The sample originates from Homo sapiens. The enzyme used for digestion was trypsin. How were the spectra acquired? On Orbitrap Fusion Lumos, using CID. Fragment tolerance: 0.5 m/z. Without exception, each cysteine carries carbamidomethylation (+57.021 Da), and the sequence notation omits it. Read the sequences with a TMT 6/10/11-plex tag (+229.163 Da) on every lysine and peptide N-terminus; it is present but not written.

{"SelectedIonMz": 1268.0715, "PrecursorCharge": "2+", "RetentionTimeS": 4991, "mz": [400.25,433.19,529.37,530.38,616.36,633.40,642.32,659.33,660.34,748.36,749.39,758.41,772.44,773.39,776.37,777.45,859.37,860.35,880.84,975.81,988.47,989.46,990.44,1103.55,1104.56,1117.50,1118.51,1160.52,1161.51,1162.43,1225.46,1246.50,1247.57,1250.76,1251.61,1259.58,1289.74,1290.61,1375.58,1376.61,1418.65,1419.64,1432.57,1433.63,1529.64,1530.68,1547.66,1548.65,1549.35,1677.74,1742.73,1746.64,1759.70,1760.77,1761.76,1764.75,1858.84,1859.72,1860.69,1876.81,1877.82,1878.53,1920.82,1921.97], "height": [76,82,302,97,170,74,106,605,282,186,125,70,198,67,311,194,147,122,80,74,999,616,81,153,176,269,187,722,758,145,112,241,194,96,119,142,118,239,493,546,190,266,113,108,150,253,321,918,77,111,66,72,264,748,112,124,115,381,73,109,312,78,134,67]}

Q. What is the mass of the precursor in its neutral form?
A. Computed: 2534.128 Da. Method: (m/z − 1.00728) × 2.

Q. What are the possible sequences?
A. AVESCPDEEEGPFSLPEEER - 0.99

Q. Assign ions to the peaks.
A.
| m/z | ion |
|---|---|
| 400.25 | b(2) |
| 433.19 | y(3) |
| 529.37 | b(3) |
| 530.38 | b(3) 13C |
| 616.36 | b(4) |
| 642.32 | y(5)-NH3 |
| 659.33 | y(5) |
| 660.34 | y(5) 13C |
| 748.36 | a(5) |
| 758.41 | b(5)-H2O |
| 772.44 | y(6) |
| 773.39 | y(6) 13C |
| 776.37 | b(5) |
| 777.45 | b(5) 13C |
| 859.37 | y(7) |
| 880.84 | y(15)++ |
| 988.47 | b(7) |
| 989.46 | b(7) 13C |
| 1103.55 | y(9) |
| 1117.50 | b(8) |
| 1118.51 | b(8) 13C |
| 1160.52 | y(10) |
| 1246.50 | b(9) |
| 1247.57 | b(9) 13C |
| 1289.74 | y(11) |
| 1375.58 | b(10) |
| 1418.65 | y(12) |
| 1432.57 | b(11) |
| 1433.63 | b(11) 13C |
| 1529.64 | b(12) |
| 1530.68 | y(13)-NH3 |
| 1547.66 | y(13) |
| 1742.73 | y(15)-NH3 |
| 1746.64 | b(14)-NH3 |
| 1759.70 | y(15) |
| 1858.84 | b(15)-H2O |
| 1876.81 | b(15) |

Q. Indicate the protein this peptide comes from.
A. Rho guanine nucleotide exchange factor 18 (ARHGEF18, Q6ZSZ5), residues 784 to 803.

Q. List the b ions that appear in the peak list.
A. b2, b3, b4, b5, b7, b8, b9, b10, b11, b12 and b15.

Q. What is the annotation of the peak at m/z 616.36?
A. The peak at m/z 616.36 belongs to b(4), i.e. the first 4 residues (AVES), charge 1+.

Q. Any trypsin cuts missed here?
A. None.